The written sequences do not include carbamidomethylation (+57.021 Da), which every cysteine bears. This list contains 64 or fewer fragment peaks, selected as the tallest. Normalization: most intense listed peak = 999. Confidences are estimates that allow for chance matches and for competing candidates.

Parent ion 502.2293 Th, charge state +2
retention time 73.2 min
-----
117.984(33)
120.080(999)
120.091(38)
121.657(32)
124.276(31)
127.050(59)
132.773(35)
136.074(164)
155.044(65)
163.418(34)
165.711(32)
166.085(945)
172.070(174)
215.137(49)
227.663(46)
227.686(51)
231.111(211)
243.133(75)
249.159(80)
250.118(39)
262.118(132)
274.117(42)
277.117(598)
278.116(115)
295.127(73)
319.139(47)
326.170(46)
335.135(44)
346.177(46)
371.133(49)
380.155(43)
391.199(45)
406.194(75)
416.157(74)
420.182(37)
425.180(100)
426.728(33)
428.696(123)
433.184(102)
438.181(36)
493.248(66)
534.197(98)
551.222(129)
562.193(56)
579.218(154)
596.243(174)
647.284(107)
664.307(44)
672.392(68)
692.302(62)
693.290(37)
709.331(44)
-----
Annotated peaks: 120.08: imm F, 166.09: y1, 277.12: y2-H2O, 172.07: b2, 596.24: b5, 136.07: imm Y, 579.22: b5-NH3, 262.12: NF internal, 433.18: b4, 425.18: FNY internal, 406.19: YIE internal, 243.13: IE internal, 416.16: b4-NH3, 295.13: y2, 155.04: b2-NH3, 692.30: b6-NH3, 215.14: IE-CO internal, 319.14: b3, 709.33: b6
Suggested sequence: GNFNYIEF - secure, 99%
Calculated mass: 1002.4447 Da | Error: -0.6 ppm | Matched intensity: 67% | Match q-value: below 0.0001

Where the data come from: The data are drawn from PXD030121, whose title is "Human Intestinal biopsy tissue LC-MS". The analysed material came from Homo sapiens. Sample conditions: material: colon biopsy tissue; clinical group: severe ulcerative colitis; treatment: none (no infliximab history). Digestion was done with trypsin. Measured on Orbitrap Exploris 480 (HCD).